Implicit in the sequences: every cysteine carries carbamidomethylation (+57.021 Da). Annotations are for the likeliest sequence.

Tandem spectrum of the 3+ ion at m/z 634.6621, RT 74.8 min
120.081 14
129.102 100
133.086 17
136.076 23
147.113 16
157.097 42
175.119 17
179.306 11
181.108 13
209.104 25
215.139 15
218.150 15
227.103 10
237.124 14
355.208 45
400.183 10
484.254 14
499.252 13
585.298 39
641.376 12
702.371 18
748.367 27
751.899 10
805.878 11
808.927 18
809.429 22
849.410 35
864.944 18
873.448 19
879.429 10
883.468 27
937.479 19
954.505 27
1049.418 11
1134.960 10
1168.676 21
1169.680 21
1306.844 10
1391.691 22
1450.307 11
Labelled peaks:
147.113,y1
218.150,y2
355.208,y3
484.254,y4
585.298,y5
748.367,y6
849.410,y7
702.371,y12++
751.899,y13++
808.927,y14++
873.448,y15++
157.097,b1
400.183,b3
499.252,b4
883.468,b7
954.505,b8
864.944,y15-NH3++
937.479,b8-NH3
129.102,a1
181.108,HA-CO internal
209.104,HA internal
136.076,imm Y
809.429,y14++ iso1
Candidates:
1) [+43.0058]-LENVIRDAVTYTEHAK (prob. 0.99)
Mods: carbamylation on the N-terminus; Mass error: +0.1 ppm; Explained intensity: 72%; Organism: Homo sapiens; Order not shown by the fragments: I5-D7

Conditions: Sample origin: Homo sapiens. The sample: clinical group: histologically normal; time: fetal; material: ovary; extract: basic reversed-phase peptide fractionation; method: basic reversed-phase fractionation, LTQ Orbitrap Elite; fraction: 13. Fragmentation was carried out by HCD.